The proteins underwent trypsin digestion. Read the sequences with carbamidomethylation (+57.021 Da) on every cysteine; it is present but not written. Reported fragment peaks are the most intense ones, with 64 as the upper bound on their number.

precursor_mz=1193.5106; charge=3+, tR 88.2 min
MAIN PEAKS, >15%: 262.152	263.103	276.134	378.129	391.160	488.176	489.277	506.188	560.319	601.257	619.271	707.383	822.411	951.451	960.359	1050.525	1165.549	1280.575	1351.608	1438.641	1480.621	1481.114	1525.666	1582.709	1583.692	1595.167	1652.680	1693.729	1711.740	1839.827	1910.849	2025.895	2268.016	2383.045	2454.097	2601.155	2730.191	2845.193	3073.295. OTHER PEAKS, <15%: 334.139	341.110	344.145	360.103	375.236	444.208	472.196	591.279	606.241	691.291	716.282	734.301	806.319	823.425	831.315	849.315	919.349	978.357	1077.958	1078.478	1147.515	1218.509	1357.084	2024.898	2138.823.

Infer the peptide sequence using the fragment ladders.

The precursor at m/z 1193.5106 with charge 3+ has a neutral mass of 3577.510 Da.

The y ions, taken from the C-terminus, build up from water plus a proton (19.018):
y2 262.152: +243.134 = a gap that fits D + K, or R + S (order open)
y3 375.236: +113.084 = L/I
y4 489.277: +114.041 = N
y5 560.319: +71.042 = A
y6 707.383: +147.064 = F
y7 822.411: +115.028 = D
y8 951.451: +129.040 = E
y9 1050.525: +99.074 = V
y10 1165.549: +115.024 = D
y11 1280.575: +115.026 = D
y12 1351.608: +71.033 = A
y13 1438.641: +87.033 = S
y14 1525.666: +87.025 = S
y? 1711.740: +186.074 = a gap that fits W, or A + D, or E + G (order open)
y? 1839.827: +128.087 = K
y? 1910.849: +71.022 = A
y? 2025.895: +115.046 = D
y? 2268.016: +242.121 = a gap that fits E + L/I, or K + N, or N + Q (order open)
y? 2383.045: +115.029 = D
y? 2454.097: +71.052 = A
y? 2601.155: +147.058 = F
y? 2730.191: +129.036 = E
Remaining mass between the last y ion and MH+: 848.33 = an unread stretch

b ladder from the N-terminus, baseline proton = 1.007:
b? 276.134: +275.127 = a gap that fits F + Q, or K + M(+15.99) (order open)
b? 391.160: +115.026 = D
b? 506.188: +115.028 = D
b? 619.271: +113.083 = L/I
b? 734.301: +115.030 = D
b? 849.315: +115.014 = D
b? 978.357: +129.042 = E

Partial sequence: (275.127 Da)DDLDDEFAD(242.121 Da)DAK(186.074 Da)SSADDVEDFANL(243.134 Da). L = Leu or Ile.

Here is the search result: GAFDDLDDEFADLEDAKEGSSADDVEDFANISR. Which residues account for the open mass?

275.127 Da is GAF, whose residues add up to 275.127.
242.121 Da is LE, whose residues add up to 242.127.
186.074 Da is EG, whose residues add up to 186.064.
243.134 Da is SR, whose residues add up to 243.133.
Peptide mass: 3577.513 Da (calculated).

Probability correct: 99%
Labelled peaks: 262.152 y2+; 263.103 int. FD; 276.134 b3+; 334.139 int. AFD; 344.145 int. DDL; 360.103 int. DDE; 375.236 y3+; 378.129 int. FDD; 391.160 b4+; 444.208 int. EDAK; 488.176 b5-H2O+; 489.277 y4+; 506.188 b5+; 560.319 y5+; 591.279 a6+; 601.257 b6-H2O+; 619.271 b6+; 707.383 y6+; 716.282 b7-H2O+; 734.301 b7+; 822.411 y7+; 831.315 b8-H2O+; 849.315 b8+; 951.451 y8+; 960.359 b9-H2O+; 978.357 b9+; 1050.525 y9+; 1077.958 y20++; 1165.549 y10+; 1280.575 y11+; 1351.608 y12+; 1357.084 y25-NH3++; 1438.641 y13+; 1480.621 y27++; 1481.114 y27++ isotope; 1525.666 y14+; 1582.709 y15+; 1693.729 y16-H2O+; 1711.740 y16+; 1839.827 y17+; 1910.849 y18+; 2025.895 y19+; 2268.016 y21+; 2383.045 y22+; 2454.097 y23+; 2601.155 y24+; 2730.191 y25+; 2845.193 y26+; 3073.295 y28+